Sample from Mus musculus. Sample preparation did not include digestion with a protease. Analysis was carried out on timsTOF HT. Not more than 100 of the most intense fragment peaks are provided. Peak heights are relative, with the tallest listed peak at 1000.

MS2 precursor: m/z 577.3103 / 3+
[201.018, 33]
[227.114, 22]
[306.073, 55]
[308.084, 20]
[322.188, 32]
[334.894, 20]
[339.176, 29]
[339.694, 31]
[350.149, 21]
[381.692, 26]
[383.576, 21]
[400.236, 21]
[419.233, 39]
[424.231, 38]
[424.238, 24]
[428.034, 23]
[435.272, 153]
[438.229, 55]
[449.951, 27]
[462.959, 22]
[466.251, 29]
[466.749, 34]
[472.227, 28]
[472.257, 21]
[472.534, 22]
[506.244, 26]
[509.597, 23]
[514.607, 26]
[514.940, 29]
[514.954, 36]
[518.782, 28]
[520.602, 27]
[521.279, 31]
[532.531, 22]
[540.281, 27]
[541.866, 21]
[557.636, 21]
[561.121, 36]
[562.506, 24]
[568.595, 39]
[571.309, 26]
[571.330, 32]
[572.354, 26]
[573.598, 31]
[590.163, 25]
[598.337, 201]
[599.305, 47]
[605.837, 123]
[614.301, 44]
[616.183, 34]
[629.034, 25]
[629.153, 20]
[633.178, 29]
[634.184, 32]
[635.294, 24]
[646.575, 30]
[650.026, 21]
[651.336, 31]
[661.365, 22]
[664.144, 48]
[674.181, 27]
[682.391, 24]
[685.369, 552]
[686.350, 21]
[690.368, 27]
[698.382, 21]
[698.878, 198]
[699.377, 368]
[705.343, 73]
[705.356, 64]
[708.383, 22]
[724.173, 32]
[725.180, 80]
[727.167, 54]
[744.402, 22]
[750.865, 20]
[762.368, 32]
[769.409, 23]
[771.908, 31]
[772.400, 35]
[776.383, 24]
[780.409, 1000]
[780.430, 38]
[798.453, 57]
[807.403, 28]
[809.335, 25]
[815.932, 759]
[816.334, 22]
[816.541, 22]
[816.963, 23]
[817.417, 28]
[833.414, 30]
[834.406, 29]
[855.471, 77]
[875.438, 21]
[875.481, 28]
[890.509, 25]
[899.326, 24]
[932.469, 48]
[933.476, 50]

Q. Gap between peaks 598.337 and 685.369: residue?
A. A difference of 87.032 is observed; it matches serine (S), residue mass 87.032.

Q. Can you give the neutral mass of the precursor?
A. A neutral mass of 1728.909 Da follows from (m/z − 1.00728) × 3.

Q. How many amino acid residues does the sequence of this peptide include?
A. 14 amino acid residues.

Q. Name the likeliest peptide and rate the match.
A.
* VAYWRQAGLSYIRF, probability 99%

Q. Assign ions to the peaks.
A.
y12++ 780.409
y13++ 815.932
y5 685.369
y4 598.337
y11++ 698.878
y3 435.272
y10++ 605.837
y7 855.471
y6 798.453
b7++ 438.229
b8 13C 933.476
b8 932.469
y7-H2O++ 419.233
y6-H2O 780.430
b8++ 466.749
y2 322.188
y12-NH3++ 771.908
y11+++ 466.251
y13-NH3++ 807.403
y9-H2O++ 518.782
y11-NH3++ 690.368
p-H2O+++ 571.309
b7 875.438
int(YW) 350.149